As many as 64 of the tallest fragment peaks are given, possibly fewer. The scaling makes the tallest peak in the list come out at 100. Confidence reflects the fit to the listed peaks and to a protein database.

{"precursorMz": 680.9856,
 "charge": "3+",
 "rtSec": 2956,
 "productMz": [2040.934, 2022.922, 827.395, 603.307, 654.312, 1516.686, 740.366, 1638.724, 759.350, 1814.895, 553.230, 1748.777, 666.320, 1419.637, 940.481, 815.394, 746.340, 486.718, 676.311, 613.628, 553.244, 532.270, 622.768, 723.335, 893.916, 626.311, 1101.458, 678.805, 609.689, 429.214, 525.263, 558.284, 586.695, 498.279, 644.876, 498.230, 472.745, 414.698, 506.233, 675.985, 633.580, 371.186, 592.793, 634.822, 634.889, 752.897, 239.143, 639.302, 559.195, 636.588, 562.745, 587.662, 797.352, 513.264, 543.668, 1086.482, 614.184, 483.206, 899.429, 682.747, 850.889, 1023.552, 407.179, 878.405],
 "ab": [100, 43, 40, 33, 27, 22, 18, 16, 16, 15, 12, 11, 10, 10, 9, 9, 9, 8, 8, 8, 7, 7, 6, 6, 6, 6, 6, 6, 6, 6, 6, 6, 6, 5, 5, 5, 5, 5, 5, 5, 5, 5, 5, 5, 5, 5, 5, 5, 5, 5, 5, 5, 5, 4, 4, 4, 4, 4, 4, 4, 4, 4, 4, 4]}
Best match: [Gln->pyro-Glu]-QDGKIEWC[Carbamidomethyl]TISHAEQQK (confidence 99%)
Mods: cyclisation to pyroglutamate on the N-terminus and carbamidomethylation on C8
Calculated monoisotopic mass: 2039.9371 Da
Precursor error: -1.0 ppm
Intensity explained: 54%
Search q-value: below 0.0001
Neutral mass: 2039.935 Da
Interpreted peaks: precursor at 2040.93, y7 at 827.40, y5 at 603.31, b6 at 654.31, y12 at 1516.69, y6 at 740.37, b14 at 1638.72, y15 at 1814.90, b15-H2O at 1748.78, y8 at 940.48, y13²⁺ at 815.39, b13-H2O²⁺ at 746.34, y4 at 532.27, y6-NH3 at 723.34, a6 at 626.31, b9 at 1101.46, internal-IEW at 429.21, b5 at 525.26, y15-NH3²⁺ at 899.43

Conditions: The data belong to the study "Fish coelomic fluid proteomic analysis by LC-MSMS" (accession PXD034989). Enzymatic digestion was performed using trypsin. Instrument: timsTOF Pro.